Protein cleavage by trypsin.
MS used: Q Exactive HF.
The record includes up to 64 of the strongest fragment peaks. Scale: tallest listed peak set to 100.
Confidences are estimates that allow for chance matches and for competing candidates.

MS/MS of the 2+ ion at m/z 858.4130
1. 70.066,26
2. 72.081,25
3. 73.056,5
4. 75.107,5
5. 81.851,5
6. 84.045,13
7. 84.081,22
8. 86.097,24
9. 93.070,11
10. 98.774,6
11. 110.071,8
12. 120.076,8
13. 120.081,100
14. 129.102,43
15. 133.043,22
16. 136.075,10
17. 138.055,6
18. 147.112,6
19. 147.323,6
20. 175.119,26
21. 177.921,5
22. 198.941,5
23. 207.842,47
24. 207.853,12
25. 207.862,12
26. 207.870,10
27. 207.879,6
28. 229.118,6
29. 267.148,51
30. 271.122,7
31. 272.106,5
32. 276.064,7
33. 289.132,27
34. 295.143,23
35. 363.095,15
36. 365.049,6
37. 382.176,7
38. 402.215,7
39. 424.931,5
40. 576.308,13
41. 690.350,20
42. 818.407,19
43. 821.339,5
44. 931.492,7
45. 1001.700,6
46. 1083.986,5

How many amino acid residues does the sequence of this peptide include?
15 residues long.

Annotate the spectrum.
- immonium V, 72.081
- immonium Q-NH3, 84.045
- immonium K-NH3, 84.081
- immonium L/I, 86.097
- immonium F, 120.081
- immonium C(cam), 133.043
- y1, 175.119
- a2, 267.148
- int DC(+57.02), 276.064
- int C(+57.02)K, 289.132
- b2, 295.143
- int SDC(+57.02), 363.095
- b3, 382.176
- int C(+57.02)KI, 402.215
- y6, 576.308
- y7, 690.350
- y8, 818.407
- y9, 931.492

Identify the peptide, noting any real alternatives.
FFSDC(+57.02)KIQNGTSGVR (0.99)

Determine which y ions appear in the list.
y1, y6, y7, y8 and y9.

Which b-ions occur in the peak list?
b2 and b3.

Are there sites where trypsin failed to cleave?
1: after K6.

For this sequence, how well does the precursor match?
By calculation the m/z is 858.4121, which means an error of +1.0 ppm.